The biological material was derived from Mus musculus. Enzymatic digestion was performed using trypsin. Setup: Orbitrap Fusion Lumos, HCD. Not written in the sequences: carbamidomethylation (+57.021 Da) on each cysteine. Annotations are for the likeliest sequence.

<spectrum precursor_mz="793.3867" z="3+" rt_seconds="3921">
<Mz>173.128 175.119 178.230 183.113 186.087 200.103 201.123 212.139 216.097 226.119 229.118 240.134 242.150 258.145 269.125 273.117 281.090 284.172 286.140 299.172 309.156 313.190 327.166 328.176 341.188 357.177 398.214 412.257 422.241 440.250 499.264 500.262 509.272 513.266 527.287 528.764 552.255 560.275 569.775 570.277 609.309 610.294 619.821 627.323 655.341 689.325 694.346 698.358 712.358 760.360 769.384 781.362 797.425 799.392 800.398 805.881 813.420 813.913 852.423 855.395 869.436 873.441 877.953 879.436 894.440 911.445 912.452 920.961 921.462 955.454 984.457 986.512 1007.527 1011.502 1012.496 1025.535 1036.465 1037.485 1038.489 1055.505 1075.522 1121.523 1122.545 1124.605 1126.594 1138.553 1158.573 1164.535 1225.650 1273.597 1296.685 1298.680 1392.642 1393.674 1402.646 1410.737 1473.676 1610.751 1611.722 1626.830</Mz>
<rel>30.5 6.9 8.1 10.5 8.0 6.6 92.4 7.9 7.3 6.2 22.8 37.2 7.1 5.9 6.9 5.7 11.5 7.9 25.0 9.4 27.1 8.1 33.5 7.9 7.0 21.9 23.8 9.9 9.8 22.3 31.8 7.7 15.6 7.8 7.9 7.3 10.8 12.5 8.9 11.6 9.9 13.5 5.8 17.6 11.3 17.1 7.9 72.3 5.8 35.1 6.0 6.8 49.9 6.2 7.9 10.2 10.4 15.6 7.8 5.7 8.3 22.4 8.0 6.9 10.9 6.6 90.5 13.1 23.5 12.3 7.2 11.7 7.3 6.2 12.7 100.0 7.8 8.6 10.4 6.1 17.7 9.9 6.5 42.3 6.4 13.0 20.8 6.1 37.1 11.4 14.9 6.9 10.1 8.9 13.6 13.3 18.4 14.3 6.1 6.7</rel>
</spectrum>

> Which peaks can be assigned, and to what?
1025.54,y10
201.12,b2
912.45,y9
698.36,y7
797.43,y8
1124.61,y11
240.13,b3-H2O
1225.65,y12
327.17,b4-H3PO4
499.26,y5
173.13,a2
286.14,internal-DVA
398.21,y4
921.46,y19^2 isotope
229.12,internal-LD
440.25,b5-H3PO4
627.32,y6
1296.69,y13
610.29,y6-NH3
1410.74,y14
920.96,y19^2
281.09,internal-S[+79.9663]L
655.34,b7-H3PO4
894.44,y9-H2O
183.11,b2-H2O
813.42,y17^2
609.31,y6-H2O
299.17,internal-VAQ
186.09,internal-QG
284.17,y2
527.29,b6-H3PO4
1007.53,y10-H2O
216.10,internal-SQ
200.10,internal-AQ
799.39,b9-H3PO4
1055.51,b12-H3PO4
258.15,b3
712.36,b8-H3PO4
273.12,internal-SQG

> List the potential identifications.
SLGS[+79.9663]LSQGSANATVLDVAQTGGHK
P(correct): 85%
Not ruled out: S[+79.9663]LGSLSQGSANATVLDVAQTGGHK, probability 10%